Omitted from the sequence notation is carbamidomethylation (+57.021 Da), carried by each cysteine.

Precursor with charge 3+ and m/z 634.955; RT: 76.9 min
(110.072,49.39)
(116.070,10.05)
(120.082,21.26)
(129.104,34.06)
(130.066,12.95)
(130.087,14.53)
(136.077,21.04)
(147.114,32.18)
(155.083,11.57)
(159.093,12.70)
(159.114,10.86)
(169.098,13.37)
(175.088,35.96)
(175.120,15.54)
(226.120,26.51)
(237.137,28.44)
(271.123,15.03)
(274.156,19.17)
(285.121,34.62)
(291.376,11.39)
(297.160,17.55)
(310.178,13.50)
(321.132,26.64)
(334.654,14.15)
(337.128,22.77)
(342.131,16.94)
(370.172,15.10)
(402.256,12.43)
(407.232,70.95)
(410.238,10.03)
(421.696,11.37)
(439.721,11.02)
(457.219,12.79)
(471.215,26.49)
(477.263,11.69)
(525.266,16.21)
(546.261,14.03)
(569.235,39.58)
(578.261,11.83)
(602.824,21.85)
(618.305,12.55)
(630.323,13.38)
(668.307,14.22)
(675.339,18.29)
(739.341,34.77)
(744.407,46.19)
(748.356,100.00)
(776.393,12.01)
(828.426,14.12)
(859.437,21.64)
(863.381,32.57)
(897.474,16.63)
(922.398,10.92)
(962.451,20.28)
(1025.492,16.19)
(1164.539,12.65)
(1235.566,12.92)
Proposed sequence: HM(+15.99)FHVAW(+15.99)VDPEDPYK [medium, 70%]; else HMFH(+15.99)VAW(+15.99)VDPEDPYK [very low, 10%]; else H(+15.99)MFHVAW(+15.99)VDPEDPYK [very low, 5%]
The doubt is over which residue is modified.
From protein: Acetyl-CoA carboxylase 1 (ACACA, Q13085); Protein positions: 1732-1746; Precursor neutral mass: 1901.843 Da
Marked peaks (best match): 147.11 = y1, 310.18 = y2, 407.23 = y3, 748.36 = y6, 863.38 = y7, 962.45 = y8, 1164.54 = y9, 1235.57 = y10, 569.24 = b4, 285.12 = b4(2+), 668.31 = b5, 334.65 = b5(2+), 739.34 = b6, 370.17 = b6(2+), 471.22 = b7(2+), 578.26 = b9(2+), 129.10 = y1-18, 130.09 = y1-17, 675.34 = b6-64, 237.14 = int HV, 342.13 = int DPE, 110.07 = imm(H), 120.08 = imm(F), 136.08 = imm(Y), 159.09 = imm(W)

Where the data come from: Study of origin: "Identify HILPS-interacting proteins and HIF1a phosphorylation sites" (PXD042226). The sample comes from Homo sapiens. The sample: material: RNA pull-down eluate; treatment: bait: biotinylated antisense HILPS RNA (control). The protein sample was treated with trypsin for digestion. The peptide ions were fragmented by HCD; the mass spectrometer was Q Exactive.